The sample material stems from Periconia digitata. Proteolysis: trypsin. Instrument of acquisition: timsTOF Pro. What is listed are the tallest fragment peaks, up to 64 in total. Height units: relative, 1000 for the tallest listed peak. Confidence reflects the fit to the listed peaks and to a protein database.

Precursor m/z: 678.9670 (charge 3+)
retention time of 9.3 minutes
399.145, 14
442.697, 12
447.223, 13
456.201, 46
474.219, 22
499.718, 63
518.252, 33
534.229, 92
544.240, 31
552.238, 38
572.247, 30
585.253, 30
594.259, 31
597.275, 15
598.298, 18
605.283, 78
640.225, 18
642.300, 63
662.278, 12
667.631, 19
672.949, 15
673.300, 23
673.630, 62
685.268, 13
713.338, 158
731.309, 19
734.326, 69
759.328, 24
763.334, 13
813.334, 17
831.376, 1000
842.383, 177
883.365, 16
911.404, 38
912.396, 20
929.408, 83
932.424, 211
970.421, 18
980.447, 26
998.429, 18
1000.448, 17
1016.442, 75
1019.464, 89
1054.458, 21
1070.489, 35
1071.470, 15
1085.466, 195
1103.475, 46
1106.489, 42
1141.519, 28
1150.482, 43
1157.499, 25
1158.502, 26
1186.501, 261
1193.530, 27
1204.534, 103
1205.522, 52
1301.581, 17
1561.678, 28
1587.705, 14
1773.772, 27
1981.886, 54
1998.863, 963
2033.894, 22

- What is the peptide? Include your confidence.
  KEDTPAAESSSTPESANADK
Reliability: 99%
Alternative assignments: nothing close

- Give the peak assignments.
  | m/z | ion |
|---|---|
| 447.223 | y4 |
| 456.201 | b4-H2O |
| 474.219 | b4 |
| 499.718 | b10-H2O^2+ |
| 518.252 | y5 |
| 552.238 | b11^2+ |
| 594.259 | b12-NH3^2+ |
| 597.275 | y12^2+ |
| 605.283 | y6 |
| 642.300 | b6 |
| 673.300 | parent-NH3^3+ |
| 713.338 | b7 |
| 734.326 | y7 |
| 759.328 | b15^2+ |
| 831.376 | y8 |
| 842.383 | b8 |
| 911.404 | b9-H2O |
| 912.396 | b9-NH3 |
| 929.408 | b9 |
| 932.424 | y9 |
| 998.429 | b10-H2O |
| 1016.442 | b10 |
| 1019.464 | y10 |
| 1085.466 | b11-H2O |
| 1103.475 | b11 |
| 1106.489 | y11 |
| 1186.501 | b12-H2O |
| 1193.530 | y12 |
| 1204.534 | b12 |
| 1301.581 | b13 |
| 1561.678 | y16 |
| 1773.772 | b18 |

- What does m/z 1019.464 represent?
  m/z 1019.464 is due to y10, that is, the last 10 residues (STPESANADK), charge 1+.